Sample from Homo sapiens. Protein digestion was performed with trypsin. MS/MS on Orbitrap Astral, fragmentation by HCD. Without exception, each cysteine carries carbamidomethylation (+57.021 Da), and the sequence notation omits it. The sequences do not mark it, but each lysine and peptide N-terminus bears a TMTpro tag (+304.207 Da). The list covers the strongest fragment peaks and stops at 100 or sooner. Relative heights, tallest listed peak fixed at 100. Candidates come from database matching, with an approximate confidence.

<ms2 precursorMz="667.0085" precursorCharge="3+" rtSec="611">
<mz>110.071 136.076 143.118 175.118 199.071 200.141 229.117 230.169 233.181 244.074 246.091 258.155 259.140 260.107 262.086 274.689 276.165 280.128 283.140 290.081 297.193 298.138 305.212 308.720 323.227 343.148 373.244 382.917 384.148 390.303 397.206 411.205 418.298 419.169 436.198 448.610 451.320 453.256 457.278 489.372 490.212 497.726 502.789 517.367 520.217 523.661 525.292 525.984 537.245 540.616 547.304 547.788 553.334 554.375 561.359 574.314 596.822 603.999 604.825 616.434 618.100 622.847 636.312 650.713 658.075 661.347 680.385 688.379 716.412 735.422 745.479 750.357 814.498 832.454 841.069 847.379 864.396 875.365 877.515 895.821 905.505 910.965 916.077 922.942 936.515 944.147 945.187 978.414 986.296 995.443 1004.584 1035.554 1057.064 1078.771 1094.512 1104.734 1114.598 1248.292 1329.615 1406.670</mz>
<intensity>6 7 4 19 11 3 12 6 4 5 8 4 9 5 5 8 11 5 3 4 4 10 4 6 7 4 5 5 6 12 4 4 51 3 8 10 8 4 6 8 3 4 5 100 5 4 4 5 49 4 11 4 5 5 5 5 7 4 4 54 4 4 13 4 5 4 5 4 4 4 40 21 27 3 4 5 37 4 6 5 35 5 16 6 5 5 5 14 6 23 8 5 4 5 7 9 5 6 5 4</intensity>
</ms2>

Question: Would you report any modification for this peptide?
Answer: Nope.

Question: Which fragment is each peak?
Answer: b2 = 517.367, b3 = 616.434, b1 = 418.298, y4 = 537.245, b4 = 745.479, y7 = 864.396, b5 = 905.505, y8 = 995.443, y6 = 750.357, y1 = 175.118, y8-NH3 = 978.414, y5 = 636.312, VE internal = 229.117, a1 = 390.303, y2 = 276.165, y2-NH3 = 259.140, y3 = 436.198, MN internal = 246.091, b6 = 1004.584, a2 = 489.372, y9 = 1094.512, a5 = 877.515, y7-NH3 = 847.379, TC-H2O internal = 244.074, CV internal = 260.107, TC internal = 262.086, y4-NH3 = 520.217, tag ion = 305.212, y2-H2O = 258.155, EC internal = 290.081, y3-NH3 = 419.169

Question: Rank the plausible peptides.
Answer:
  LVVECVMNNVTCTR: 99%

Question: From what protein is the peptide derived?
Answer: Fatty acid-binding protein 5 (FABP5, Q01469), residues 116 to 129.